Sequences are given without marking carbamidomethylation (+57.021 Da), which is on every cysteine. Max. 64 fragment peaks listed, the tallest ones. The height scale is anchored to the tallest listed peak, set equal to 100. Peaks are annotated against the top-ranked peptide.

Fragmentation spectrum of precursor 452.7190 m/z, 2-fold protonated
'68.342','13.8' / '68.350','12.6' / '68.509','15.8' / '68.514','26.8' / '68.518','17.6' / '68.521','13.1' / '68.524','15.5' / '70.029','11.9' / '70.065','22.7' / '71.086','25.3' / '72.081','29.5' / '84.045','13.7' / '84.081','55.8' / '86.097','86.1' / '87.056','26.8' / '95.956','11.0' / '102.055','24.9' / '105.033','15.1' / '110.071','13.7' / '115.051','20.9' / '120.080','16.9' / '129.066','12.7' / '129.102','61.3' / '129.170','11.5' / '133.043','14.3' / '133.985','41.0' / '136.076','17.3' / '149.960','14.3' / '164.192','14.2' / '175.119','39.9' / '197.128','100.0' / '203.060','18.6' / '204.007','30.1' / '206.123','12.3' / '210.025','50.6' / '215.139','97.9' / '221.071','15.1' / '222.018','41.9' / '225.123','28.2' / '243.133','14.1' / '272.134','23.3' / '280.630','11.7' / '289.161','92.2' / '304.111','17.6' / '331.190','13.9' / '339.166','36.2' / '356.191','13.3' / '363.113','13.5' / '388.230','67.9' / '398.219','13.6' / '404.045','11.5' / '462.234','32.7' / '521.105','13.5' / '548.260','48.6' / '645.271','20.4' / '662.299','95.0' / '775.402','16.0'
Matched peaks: {"175.119": "y(1)", "289.161": "y(2)", "388.230": "y(3)", "548.260": "y(4)", "662.299": "y(5)", "243.133": "b(2)", "272.134": "y(2)-17", "645.271": "y(5)-17", "225.123": "b(2)-18", "339.166": "b(3)-18", "102.055": "a(1)", "215.139": "a(2)", "72.081": "imm. V", "84.045": "imm. E-18", "86.097": "imm. L/I", "87.056": "imm. N", "133.043": "imm. C(cam)"}
Best candidate: ELNCVNR
Conf.: confident
Mods: only the fixed ones
Matched intensity: 46%
Bonds covered: 5 of 6
From protein: Small ribosomal subunit protein uS3c (rps3, P56798)
Residues: 102-108
Neutral mass: 903.423 Da

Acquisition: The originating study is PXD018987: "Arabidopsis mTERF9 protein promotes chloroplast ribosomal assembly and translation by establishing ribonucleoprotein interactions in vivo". Sample origin: Arabidopsis thaliana. Spectra from Q Exactive.